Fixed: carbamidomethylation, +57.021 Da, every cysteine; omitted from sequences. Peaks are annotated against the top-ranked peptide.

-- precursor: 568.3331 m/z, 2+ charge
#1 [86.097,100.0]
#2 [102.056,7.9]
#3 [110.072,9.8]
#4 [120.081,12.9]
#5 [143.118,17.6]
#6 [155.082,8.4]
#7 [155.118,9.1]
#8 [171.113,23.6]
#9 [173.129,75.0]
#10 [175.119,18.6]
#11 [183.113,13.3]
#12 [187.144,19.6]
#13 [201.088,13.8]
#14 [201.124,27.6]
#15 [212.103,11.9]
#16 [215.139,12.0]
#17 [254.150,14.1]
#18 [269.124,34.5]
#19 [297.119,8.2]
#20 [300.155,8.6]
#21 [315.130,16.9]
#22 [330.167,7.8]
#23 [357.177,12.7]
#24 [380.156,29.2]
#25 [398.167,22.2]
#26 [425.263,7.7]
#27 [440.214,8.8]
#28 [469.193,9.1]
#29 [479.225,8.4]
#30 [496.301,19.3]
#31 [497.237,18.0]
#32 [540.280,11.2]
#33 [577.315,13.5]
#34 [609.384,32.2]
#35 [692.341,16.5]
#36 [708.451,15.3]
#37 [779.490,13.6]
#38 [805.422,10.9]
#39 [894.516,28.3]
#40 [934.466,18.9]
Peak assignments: 86.10 (imm. L/I); 609.38 (y5); 894.52 (y8); 496.30 (y4); 175.12 (y1); 708.45 (y6); 779.49 (y7); 357.18 (b4); 110.07 (imm. H); 300.16 (int IDA); 425.26 (y3)
Best hit: AGIDAVLAHIR
Match confidence: 99%
Modifications: none
Intensity explained: 35%
Order not shown by the fragments: A1-I3, H9-I10
Likely interfering peptide: SIELDAMSLR [z=2] - 201.12 (b2); 330.17 (b3); 577.32 (y5); 692.34 (y6); 805.42 (y7); 934.47 (y8)

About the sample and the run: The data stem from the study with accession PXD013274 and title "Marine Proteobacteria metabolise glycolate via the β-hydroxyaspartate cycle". Sample species: Paracoccus denitrificans PD1222. Recorded for this sample: strain: PD1222; material: cells; time: mid-exponential phase; extract: SDS lysate, tryptic peptides (SP3). The protease used was trypsin. The data come from Q Exactive.